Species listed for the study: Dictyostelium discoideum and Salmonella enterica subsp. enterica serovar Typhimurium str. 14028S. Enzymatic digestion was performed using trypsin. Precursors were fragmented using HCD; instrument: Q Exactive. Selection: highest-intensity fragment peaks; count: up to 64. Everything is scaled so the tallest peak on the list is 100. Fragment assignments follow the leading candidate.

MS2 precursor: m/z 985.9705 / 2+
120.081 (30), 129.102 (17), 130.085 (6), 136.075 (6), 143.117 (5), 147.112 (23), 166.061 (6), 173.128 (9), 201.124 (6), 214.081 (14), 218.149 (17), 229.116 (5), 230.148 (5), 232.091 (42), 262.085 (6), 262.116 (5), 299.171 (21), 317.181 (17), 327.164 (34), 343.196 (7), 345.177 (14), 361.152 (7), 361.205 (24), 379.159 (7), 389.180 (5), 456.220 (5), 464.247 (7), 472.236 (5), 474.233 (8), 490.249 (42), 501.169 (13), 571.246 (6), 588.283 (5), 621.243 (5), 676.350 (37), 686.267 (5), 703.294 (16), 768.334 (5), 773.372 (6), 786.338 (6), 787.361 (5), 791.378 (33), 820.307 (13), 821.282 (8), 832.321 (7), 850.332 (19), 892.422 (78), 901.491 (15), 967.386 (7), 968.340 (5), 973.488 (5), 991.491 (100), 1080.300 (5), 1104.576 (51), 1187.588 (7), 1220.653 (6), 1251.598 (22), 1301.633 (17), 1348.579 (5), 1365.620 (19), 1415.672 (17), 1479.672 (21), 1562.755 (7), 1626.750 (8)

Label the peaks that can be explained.
120.081 Imm-F | 129.102 y1-H2O | 130.085 y1-NH3 | 147.112 y1 | 201.124 y2-NH3 | 214.081 b3-H2O | 218.149 y2 | 229.116 internal VE | 232.091 b3 | 262.085 internal NM(ox) | 262.116 internal FN | 317.181 a4 | 327.164 b4-H2O | 343.196 y3-H2O | 345.177 b4 | 361.205 y3 | 472.236 y4-H2O | 474.233 b5-H2O | 490.249 y4 | 588.283 b6-H2O | 676.350 y6 | 703.294 b7-NH3 | 773.372 y7-H2O | 791.378 y7 | 850.332 b8-NH3 | 892.422 y8 | 973.488 y9-H2O | 991.491 y9 | 1104.576 y10 | 1251.598 y11 | 1562.755 y14-CH4SO | 1626.750 y14

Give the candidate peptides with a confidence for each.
{"SGSIFNNM(ox)IVTDSVEE(me)AK": "highly likely, 90%"}